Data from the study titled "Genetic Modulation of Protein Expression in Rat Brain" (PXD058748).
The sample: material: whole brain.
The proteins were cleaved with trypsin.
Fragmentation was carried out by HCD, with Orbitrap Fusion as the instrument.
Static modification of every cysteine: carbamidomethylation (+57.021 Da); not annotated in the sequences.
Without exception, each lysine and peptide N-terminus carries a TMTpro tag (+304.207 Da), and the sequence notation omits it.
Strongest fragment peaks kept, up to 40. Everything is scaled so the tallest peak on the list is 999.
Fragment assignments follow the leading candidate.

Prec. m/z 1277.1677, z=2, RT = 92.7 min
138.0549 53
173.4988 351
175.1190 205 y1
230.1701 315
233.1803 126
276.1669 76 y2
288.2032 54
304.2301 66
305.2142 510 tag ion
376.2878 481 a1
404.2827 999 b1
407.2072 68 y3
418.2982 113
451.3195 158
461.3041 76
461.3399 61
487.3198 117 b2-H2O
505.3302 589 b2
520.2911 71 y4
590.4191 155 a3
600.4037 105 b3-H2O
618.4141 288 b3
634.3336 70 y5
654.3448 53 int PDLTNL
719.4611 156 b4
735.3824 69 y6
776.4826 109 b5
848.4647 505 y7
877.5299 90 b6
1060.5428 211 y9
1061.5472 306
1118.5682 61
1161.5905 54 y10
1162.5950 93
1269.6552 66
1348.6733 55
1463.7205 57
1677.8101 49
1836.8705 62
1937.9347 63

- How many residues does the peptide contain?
  A total of 20 residues.

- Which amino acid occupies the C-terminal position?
  Arginine (R).

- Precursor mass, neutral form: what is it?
  2552.321 Da, the result of (m/z minus 1.00728) times 2.

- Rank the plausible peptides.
  VTITGTSQNWTPDLTNLMTR (confidence 99%)

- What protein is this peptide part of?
  Olfactory marker protein (Omp, P08523), residues 78 to 97.

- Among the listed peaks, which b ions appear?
  b1, b2, b3, b4, b5 and b6.

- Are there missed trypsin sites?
  No.